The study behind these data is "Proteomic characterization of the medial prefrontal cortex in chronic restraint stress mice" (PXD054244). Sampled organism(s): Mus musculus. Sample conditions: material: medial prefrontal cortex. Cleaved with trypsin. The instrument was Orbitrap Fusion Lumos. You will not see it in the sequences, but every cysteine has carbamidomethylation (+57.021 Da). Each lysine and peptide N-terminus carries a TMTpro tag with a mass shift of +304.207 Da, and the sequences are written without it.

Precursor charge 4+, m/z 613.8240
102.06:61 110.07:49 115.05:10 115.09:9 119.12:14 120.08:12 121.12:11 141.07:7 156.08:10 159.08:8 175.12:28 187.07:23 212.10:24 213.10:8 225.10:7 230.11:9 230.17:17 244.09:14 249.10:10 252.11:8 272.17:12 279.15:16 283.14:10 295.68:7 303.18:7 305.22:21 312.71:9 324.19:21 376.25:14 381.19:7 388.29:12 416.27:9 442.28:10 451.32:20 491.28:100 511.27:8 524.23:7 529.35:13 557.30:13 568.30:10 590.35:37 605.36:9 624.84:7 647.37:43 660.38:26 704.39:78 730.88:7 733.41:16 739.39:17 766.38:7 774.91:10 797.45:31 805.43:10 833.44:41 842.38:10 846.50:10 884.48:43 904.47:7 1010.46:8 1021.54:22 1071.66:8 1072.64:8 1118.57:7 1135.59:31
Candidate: ADVGGEAAGTAINHSHMLLQR
Estimated confidence: 99%
Chemical formula: C97[13C]7H171N31[15N]2O33S | Bonds covered: 18 of 20 | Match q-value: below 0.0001 | From protein: BTB/POZ domain-containing protein 17 (Btbd17, Q9DB72) | Position in protein: 32-52 | Observed mass: 2451.267 Da | Order not shown by the fragments: G9-A11
Peak identities: 491.28: b2, 704.39: b5, 102.06: immonium E, 110.07: immonium H, 647.37: b4, 884.48: y7, 833.44: b6, 590.35: b3, 797.45: y6, 1135.59: y9, 175.12: y1, 660.38: y5, 212.10: AGT-H2O internal, 187.07: GE internal, 1021.54: y8, 305.22: intact tag, 739.39: y13 2+, 244.09: GGE internal, 376.25: b1, 529.35: y4, 115.05: GG internal, 568.30: y9 2+, 774.91: y14 2+, 416.27: y3, 230.11: AGT internal, 511.27: y8 2+, 159.08: GT internal, 252.11: NH internal, 141.07: GT-H2O internal, 624.84: y10 2+, 225.10: HS internal, 730.88: y13-NH3 2+, 303.18: y2, 1118.57: y9-NH3, 904.47: b7